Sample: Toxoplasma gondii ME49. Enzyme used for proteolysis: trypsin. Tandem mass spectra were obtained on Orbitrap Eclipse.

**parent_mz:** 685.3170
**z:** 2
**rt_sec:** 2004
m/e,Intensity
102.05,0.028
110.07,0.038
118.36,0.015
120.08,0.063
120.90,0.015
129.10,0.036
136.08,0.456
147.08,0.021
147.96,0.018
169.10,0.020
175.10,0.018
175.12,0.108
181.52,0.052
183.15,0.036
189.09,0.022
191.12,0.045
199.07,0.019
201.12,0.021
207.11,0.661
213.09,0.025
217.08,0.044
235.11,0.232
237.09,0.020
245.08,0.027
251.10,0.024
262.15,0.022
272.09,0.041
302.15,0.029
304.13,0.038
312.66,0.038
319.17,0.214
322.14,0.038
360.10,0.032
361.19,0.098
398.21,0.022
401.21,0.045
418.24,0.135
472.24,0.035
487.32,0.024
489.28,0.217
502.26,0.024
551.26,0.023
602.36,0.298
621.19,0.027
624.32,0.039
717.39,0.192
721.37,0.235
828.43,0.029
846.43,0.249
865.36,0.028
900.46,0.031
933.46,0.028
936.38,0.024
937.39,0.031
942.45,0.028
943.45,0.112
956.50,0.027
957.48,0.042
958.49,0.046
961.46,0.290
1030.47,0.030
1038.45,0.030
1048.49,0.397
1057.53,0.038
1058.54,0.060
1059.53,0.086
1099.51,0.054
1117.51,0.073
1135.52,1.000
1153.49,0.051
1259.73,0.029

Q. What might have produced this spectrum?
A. AYSSDEDLAVGSR
Certainty: 99%

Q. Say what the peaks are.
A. 102.05 = E immonium | 136.08 = Y immonium | 175.12 = y1 | 207.11 = a2 | 217.08 = DE-CO internal | 235.11 = b2 | 245.08 = DE internal | 251.10 = YS internal | 262.15 = y2 | 302.15 = y3-NH3 | 304.13 = b3-H2O | 319.17 = y3 | 322.14 = b3 | 360.10 = DED internal | 401.21 = y4-NH3 | 418.24 = y4 | 489.28 = y5 | 602.36 = y6 | 717.39 = y7 | 828.43 = y8-H2O | 846.43 = y8 | 943.45 = y9-H2O | 961.46 = y9 | 1048.49 = y10 | 1117.51 = y11-H2O | 1135.52 = y11

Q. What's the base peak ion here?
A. m/z 1135.52 = y11; the last 11 residues (SSDEDLAVGSR), charge 1+.